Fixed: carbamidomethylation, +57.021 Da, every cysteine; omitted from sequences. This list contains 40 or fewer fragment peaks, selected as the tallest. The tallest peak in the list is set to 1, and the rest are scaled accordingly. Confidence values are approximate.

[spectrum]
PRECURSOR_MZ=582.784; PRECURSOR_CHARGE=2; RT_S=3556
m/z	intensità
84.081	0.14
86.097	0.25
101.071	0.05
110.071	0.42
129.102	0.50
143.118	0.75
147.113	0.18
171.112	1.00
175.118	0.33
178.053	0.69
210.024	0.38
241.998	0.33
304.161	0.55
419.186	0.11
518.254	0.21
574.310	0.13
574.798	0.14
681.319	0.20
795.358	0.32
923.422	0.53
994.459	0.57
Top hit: VAAGANYVDER - confident, 99%
Mods: none; Theoretical neutral mass: 1163.5571 Da; Explained intensity: 59%; Protein: TonB-dependent receptor (PP_3612, Q88GV5); Position in protein: 632-642; Neutral mass: 1163.553 Da
Fragment ions: 175.118 [y1], 304.161 [y2], 419.186 [y3], 518.254 [y4], 681.319 [y5], 795.358 [y6], 923.422 [y8], 994.459 [y9], 171.112 [b2], 143.118 [a2]

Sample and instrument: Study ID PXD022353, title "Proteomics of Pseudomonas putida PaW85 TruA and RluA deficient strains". Sample organism: Pseudomonas putida KT2440. The study asks how loss of the tRNA pseudouridine synthases TruA or RluA changes the proteome of Pseudomonas putida, in relation to an elevated mutation frequency. Wild-type, truA deletion and rluA deletion strains were grown in three independent cultures each to mid-log phase and compared by label-free whole-cell proteomics. Conditions of this sample: strain: PaW85 (KT2440 isogenic); material: whole cells; genotype: wild type; medium: M9 glucose + casamino acids; time: mid-log phase. Enzyme: trypsin. The mass spectrometer used for acquisition was LTQ Orbitrap XL.